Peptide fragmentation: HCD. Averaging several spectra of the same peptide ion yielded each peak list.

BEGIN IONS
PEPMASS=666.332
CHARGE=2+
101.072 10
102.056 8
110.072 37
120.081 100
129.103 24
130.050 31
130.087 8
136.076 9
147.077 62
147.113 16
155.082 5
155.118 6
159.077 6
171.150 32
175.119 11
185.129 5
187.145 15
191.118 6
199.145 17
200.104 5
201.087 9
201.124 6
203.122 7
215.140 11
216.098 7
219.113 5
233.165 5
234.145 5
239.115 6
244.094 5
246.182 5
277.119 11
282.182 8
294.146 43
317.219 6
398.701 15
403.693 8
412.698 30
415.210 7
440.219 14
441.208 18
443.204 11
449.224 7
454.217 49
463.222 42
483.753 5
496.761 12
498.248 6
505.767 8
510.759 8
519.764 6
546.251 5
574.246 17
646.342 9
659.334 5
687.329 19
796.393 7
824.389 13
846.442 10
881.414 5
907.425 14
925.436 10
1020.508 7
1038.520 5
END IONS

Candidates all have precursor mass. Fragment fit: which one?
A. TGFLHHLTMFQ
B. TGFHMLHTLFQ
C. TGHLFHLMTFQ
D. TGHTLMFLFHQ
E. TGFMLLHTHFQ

TGFHMLHTLFQ, option B.

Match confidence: confident, 99%
Matched peaks:
101.072	immonium Q
110.072	immonium H
120.081	immonium F
130.050	y1-NH3
147.077	y1
159.077	b2
187.145	internal TL-CO
215.140	internal TL
239.115	internal HT
277.119	y2-NH3
294.146	y2
403.693	b7-H2O²⁺
412.698	b7²⁺
415.210	a4
443.204	b4
454.217	b8-H2O²⁺
463.222	b8²⁺
510.759	b9-H2O²⁺
519.764	b9²⁺
546.251	a5
574.246	b5
659.334	a6
687.329	b6
796.393	a7
824.389	b7
907.425	b8-H2O
925.436	b8
1020.508	b9-H2O
1038.520	b9